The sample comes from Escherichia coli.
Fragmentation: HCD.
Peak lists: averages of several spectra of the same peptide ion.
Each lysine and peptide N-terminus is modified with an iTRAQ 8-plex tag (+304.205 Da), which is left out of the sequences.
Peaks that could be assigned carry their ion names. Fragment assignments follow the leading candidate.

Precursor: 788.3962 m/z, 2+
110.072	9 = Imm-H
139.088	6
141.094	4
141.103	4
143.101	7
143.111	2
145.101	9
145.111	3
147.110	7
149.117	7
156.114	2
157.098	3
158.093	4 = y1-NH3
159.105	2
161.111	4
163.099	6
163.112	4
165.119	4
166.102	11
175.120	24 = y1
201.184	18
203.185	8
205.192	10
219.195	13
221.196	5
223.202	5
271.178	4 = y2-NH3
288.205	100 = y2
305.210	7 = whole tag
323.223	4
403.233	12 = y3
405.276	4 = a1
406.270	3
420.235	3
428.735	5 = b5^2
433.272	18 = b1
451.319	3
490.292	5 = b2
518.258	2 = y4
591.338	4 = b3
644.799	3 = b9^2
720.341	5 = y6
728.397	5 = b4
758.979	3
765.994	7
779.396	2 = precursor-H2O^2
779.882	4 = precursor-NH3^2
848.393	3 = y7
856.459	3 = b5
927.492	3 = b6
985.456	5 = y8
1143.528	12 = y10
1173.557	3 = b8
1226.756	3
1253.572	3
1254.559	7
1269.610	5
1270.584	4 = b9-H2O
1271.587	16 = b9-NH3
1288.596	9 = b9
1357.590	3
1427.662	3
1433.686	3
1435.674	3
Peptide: QGTHQAMDDIR, almost certain
PTMs: only the fixed ones | Elemental formula: C57[13C]7H106N21[15N]O22S | Theoretical neutral mass: 1574.7778 Da | Backbone bonds with an ion: 10 of 10 | Organism: Escherichia coli